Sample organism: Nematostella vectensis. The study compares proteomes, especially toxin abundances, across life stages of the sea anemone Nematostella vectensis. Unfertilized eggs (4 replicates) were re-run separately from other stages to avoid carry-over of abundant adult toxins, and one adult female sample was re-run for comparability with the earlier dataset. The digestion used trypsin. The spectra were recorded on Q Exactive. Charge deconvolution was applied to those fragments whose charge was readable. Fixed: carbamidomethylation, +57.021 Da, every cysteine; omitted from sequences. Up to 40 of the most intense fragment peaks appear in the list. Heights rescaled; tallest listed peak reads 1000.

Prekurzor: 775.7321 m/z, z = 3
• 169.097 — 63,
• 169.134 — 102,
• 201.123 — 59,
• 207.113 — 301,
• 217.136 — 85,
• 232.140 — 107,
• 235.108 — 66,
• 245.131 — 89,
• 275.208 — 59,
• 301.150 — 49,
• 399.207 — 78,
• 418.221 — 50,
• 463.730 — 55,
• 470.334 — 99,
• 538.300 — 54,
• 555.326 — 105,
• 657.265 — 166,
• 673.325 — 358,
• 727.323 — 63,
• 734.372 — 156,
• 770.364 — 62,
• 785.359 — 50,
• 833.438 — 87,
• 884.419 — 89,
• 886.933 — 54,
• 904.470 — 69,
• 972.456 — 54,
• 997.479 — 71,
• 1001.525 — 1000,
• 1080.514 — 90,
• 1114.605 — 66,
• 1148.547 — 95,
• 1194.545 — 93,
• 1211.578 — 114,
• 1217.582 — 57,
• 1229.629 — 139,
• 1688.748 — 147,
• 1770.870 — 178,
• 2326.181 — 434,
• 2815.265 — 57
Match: (carb)-KGVNLPNCAVDLPAVSEQDKK [moderate, 80%]
Precursor neutral mass: 2324.174 Da
Fragment annotation: int(PA) 169.097; y2 275.208; b8 2+ 463.730; b5-NH3 538.300; b5 555.326; int(PNCAVD) 657.265; y6 734.372; y7 833.438; y8 904.470; b9 997.479; y9 1001.525; y10 1114.605; b11-NH3 1194.545; b11 1211.578; y11 1229.629; y16 1770.870